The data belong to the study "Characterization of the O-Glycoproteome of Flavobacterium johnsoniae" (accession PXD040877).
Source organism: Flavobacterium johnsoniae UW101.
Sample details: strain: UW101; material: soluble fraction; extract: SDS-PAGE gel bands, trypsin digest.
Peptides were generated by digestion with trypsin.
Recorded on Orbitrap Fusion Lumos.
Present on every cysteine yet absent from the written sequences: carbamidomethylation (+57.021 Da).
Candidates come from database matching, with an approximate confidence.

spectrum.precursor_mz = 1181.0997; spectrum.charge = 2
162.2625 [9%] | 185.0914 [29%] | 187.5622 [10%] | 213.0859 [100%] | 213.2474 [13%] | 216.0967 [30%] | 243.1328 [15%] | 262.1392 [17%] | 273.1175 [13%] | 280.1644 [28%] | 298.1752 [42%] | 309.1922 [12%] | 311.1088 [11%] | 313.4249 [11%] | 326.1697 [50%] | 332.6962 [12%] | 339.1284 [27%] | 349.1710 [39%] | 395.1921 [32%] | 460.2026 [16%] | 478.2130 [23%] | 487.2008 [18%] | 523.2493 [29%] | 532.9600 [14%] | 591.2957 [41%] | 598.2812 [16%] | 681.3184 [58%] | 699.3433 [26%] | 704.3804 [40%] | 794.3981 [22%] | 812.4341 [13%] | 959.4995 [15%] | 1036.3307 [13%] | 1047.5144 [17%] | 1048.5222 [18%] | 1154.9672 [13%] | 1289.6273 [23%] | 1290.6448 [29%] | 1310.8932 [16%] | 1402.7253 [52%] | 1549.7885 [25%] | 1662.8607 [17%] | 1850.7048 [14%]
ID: [+26.0157]-EGISQGTLFIEIDEVLLESDK
Probability: 90%
Mods: an acetaldehyde adduct on the N-terminus
Theoretical neutral mass: 2360.1999 Da
Mass error: -6.4 ppm
Matched intensity: 71%
Bond coverage: 12 of 20
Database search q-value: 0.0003
Source protein: 4Fe-4S ferredoxin, iron-sulfur binding domain protein (Fjoh_2539, A5FGW2)
Residues: 424-444
Peak identities: 185.09 [a2], 213.09 [b2], 216.10 [int SQ], 243.13 [int IE], 262.14 [y2], 273.12 [int SQG], 298.18 [a3], 326.17 [b3], 349.17 [y3], 395.19 [b4-H2O], 460.20 [y4-H2O], 478.21 [y4], 487.20 [int EIDE], 523.25 [b5-H2O], 591.30 [y5], 598.28 [b6], 681.32 [b7-H2O], 704.38 [y6], 794.40 [b8-H2O], 1047.51 [y9], 1048.52 [y9 iso1], 1402.73 [y12], 1549.79 [y13], 1662.86 [y14]